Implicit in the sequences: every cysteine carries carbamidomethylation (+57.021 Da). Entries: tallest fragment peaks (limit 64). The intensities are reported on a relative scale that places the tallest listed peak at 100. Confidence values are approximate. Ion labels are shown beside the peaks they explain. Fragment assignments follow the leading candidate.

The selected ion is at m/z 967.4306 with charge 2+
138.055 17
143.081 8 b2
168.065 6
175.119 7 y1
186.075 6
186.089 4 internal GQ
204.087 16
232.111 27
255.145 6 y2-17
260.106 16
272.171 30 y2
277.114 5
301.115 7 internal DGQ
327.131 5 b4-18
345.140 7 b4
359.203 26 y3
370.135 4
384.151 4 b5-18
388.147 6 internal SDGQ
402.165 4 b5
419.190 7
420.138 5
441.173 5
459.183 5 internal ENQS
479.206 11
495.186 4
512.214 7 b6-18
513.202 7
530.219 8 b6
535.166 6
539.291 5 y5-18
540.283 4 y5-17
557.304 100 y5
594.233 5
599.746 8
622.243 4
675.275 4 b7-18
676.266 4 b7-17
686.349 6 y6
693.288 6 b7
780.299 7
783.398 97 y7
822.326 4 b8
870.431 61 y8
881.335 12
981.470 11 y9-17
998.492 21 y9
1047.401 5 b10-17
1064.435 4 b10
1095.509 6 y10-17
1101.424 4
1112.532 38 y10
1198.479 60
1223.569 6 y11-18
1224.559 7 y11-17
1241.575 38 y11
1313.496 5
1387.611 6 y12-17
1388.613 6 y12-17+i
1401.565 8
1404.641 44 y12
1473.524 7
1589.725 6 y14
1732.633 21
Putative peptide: AASDGQYENQSPEPTSPR (99%)
PTMs: none; Explained intensity: 69%; Neutral mass: 1932.847 Da; Residues whose order the peaks leave open: S3-D4, P14-T15

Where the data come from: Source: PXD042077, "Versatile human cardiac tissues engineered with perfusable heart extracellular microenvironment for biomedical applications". Derived from Sus scrofa domesticus. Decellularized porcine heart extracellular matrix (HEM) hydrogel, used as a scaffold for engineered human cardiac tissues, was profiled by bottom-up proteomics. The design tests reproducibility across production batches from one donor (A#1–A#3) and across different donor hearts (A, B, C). The enzyme used for digestion was trypsin. Data were collected with HCD fragmentation on Q Exactive HF.